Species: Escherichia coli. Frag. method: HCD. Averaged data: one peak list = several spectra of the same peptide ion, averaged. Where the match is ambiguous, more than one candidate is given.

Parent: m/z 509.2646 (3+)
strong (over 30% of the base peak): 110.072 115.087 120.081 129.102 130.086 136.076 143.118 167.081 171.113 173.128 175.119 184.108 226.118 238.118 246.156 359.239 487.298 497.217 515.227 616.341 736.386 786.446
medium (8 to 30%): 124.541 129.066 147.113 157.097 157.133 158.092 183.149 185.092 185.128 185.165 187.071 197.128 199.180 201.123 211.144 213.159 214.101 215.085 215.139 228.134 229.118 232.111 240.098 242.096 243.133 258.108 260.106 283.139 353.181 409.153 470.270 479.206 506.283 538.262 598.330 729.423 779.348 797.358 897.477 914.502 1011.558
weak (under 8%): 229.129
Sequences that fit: {"QMPSAPQGLEQLAR": 0.99}
PTMs: none; Chemical formula: C64H108N20O21S; Explained intensity: 42%; Bond coverage: 10 of 13; Residues whose order the peaks leave open: Q1-M2, P3-A5
Labelled peaks:
m/z 786.45: y7
m/z 616.34: y5
m/z 175.12: y1
m/z 487.30: y4
m/z 497.22: b5-H2O
m/z 246.16: y2
m/z 515.23: b5
m/z 359.24: y3
m/z 232.11: a2
m/z 242.10: b2-H2O
m/z 260.11: b2
m/z 283.14: internal PQG
m/z 729.42: y6
m/z 897.48: y8-NH3
m/z 598.33: y5-H2O
m/z 1011.56: y9
m/z 914.50: y8
m/z 158.09: y1-NH3
m/z 538.26: internal PSAPQG
m/z 470.27: y4-NH3
m/z 506.28: y9^2
m/z 353.18: internal PSAP
m/z 779.35: b8-H2O
m/z 797.36: b8
m/z 229.13: y2-NH3